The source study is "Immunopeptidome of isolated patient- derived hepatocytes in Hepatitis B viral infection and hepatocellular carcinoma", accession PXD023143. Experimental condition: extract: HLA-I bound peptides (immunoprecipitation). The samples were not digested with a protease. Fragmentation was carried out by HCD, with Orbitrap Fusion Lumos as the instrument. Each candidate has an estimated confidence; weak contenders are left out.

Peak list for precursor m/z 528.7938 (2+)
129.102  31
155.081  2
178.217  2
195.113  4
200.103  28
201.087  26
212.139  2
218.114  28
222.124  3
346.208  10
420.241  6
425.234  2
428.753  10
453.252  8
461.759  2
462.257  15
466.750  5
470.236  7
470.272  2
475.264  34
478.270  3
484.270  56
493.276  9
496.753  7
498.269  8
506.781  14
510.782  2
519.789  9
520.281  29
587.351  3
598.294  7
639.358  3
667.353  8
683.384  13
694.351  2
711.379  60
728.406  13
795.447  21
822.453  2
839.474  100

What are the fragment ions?
218.114: y2 | 346.208: y3 | 587.351: y6 | 478.270: y9^2+ | 470.236: b4 | 598.294: b6 | 711.379: b7 | 839.474: b8 | 420.241: b8^2+ | 484.270: b9^2+ | 200.103: y2-H2O | 201.087: y2-NH3 | 694.351: b7-NH3 | 822.453: b8-NH3 | 475.264: b9-H2O^2+ | 683.384: a7 | 519.789: prec-H2O^2+ | 520.281: prec-NH3^2+

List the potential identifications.
TPRDAGLKQA
Certainty: almost certain, 99%

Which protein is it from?
Septin-9 (SEPTIN9, Q9UHD8), residues 255 to 264.

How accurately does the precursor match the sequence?
The expected m/z is 528.7935, making the error +0.7 ppm.

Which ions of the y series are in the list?
y2, y3, y6 and y9.